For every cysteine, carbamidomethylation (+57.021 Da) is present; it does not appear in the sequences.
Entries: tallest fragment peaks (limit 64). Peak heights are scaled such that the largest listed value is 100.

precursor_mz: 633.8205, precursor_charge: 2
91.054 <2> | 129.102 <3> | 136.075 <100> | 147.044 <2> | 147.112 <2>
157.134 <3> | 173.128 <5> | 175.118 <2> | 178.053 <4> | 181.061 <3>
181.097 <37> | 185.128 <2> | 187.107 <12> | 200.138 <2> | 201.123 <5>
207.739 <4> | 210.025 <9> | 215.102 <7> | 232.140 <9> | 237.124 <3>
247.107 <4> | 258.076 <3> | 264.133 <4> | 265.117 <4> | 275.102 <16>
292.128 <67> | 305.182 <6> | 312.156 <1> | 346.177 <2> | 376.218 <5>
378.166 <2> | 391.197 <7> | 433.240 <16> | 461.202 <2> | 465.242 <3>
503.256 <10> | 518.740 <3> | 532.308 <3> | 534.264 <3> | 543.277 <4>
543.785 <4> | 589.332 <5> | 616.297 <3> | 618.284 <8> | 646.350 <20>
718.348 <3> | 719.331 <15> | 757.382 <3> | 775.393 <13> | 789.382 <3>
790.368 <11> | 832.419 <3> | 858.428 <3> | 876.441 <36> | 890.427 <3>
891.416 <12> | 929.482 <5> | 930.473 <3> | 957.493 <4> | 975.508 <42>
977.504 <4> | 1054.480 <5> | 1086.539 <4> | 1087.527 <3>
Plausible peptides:
1) YQVTEGGVGAGTK (99%)
Formula: C54H87N15O20
Precursor error: +1.0 ppm
Bonds covered: 10 of 12
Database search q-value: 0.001
Source protein: Polyketide cyclase (RAM_02265, A0A9R0NQT8)
Measured neutral mass: 1265.626 Da
Peptide ends: one end was not made by the enzyme
Explained peaks: 129.10 -> y1-H2O, 136.08 -> Y immonium, 147.11 -> y1, 173.13 -> VT-CO internal, 201.12 -> VT internal, 264.13 -> a2, 275.10 -> b2-NH3, 292.13 -> b2, 305.18 -> y3, 376.22 -> y4, 391.20 -> b3, 433.24 -> y5, 532.31 -> y6, 543.28 -> y12-H2O^2, 589.33 -> y7, 646.35 -> y8, 757.38 -> y9-H2O, 775.39 -> y9, 858.43 -> y10-H2O, 876.44 -> y10, 891.42 -> b9, 957.49 -> y11-H2O, 975.51 -> y11, 1086.54 -> y12-NH3

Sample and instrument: This one is from Amycolatopsis mediterranei S699. Digestion was done with trypsin. The mass spectrometer was Q Exactive.